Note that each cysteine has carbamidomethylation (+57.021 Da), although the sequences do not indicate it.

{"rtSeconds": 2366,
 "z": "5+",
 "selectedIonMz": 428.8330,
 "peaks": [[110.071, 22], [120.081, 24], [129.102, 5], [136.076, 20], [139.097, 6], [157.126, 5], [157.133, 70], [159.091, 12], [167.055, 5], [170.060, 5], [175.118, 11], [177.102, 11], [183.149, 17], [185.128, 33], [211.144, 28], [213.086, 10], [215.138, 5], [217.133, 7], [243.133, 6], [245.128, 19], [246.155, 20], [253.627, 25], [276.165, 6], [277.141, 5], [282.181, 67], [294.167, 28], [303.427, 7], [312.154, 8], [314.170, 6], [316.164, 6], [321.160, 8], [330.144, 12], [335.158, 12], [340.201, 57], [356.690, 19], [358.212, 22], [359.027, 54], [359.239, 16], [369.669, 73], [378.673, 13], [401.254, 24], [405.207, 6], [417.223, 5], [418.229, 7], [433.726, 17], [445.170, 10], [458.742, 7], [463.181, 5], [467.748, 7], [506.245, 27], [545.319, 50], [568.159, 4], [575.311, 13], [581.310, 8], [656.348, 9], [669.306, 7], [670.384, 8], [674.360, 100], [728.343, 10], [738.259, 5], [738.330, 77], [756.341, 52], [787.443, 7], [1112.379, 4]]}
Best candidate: GFQHLLHTLNLPGHGLETR
Certainty: 90%
Elemental formula: C96H150N30O26
Matched intensity: 13%
From protein: Kallistatin (SERPINA4, P29622)
Organism: Homo sapiens
Neutral mass: 2139.129 Da
Fragment ions: imm(H) = 110.071, imm(F) = 120.081, y1 = 175.118, a2 = 177.102, y2 = 276.165, y6^2 = 356.690, y3 = 405.207, b7^2 = 417.223, y8^2 = 433.726, b8-H2O^2 = 458.742, b8^2 = 467.748, y5 = 575.311, b10^2 = 581.310

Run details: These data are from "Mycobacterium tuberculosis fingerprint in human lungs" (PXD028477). Species listed for the study: Homo sapiens and Mycobacterium tuberculosis H37Rv. The sample: material: exhaled breath condensate; extract: total protein, trypsin digest. The protease here was trypsin. Data were collected on Q Exactive HF-X.